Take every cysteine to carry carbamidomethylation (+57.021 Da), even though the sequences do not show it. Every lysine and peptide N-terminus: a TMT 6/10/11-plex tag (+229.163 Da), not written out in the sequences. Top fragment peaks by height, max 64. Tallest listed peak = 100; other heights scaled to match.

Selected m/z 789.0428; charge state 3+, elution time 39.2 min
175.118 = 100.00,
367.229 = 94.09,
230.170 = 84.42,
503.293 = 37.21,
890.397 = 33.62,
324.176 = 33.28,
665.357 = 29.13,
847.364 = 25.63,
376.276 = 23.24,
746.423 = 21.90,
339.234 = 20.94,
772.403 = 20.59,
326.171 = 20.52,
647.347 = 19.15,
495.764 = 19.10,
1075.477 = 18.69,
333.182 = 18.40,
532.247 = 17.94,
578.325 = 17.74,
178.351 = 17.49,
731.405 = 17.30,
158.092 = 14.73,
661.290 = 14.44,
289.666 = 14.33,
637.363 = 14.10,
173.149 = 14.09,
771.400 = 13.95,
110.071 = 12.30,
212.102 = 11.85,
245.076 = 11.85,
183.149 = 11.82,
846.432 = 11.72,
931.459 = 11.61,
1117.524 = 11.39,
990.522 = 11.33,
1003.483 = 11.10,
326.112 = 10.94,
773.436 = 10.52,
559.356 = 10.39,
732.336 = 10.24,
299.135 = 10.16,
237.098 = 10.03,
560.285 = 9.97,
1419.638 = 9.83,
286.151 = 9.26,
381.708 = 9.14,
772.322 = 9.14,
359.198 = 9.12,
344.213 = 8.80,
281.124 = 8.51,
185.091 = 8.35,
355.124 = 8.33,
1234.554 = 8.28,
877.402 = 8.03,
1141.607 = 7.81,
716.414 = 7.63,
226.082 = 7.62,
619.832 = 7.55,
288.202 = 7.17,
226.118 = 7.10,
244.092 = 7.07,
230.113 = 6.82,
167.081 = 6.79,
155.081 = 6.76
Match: HPNSPLDEENLTQENQDR, 0.99
Modifications: only the fixed ones
Calculated mass: 2364.1145 Da
Mass error: -3.3 ppm
Intensity explained: 64%
Bonds covered: 12 of 17
Organism: Homo sapiens
Measured neutral mass: 2364.107 Da
Peptide ends: one end was not made by the enzyme
Fragment annotation: {"y1": 175.12, "y4": 532.25, "y5": 661.29, "y7": 890.40, "y8": 1003.48, "y9": 1117.52, "b1": 367.23, "b3": 578.33, "b3++": 289.67, "b4": 665.36, "b4++": 333.18, "b5++": 381.71, "b7": 990.52, "b7++": 495.76, "b8++": 560.29, "y1-NH3": 158.09, "y6-NH3": 772.32, "b4-H2O": 647.35, "b4-H2O++": 324.18, "a1": 339.23, "a4": 637.36, "int SP-H2O": 167.08, "int SP": 185.09, "int PN": 212.10, "int EN-H2O": 226.08, "int TQ": 230.11, "int EN": 244.09, "int DE": 245.08, "int PNS-H2O": 281.12, "int PNS": 299.14, "int PLD": 326.17, "immonium H": 110.07, "tag ion": 230.17}

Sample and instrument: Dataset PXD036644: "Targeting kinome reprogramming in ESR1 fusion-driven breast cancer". The study's record names Homo sapiens and Mus musculus. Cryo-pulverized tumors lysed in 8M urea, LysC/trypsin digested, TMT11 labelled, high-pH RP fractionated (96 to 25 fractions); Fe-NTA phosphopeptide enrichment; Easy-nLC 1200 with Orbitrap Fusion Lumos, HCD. The sample was digested using trypsin. Tandem mass spectra were obtained by HCD.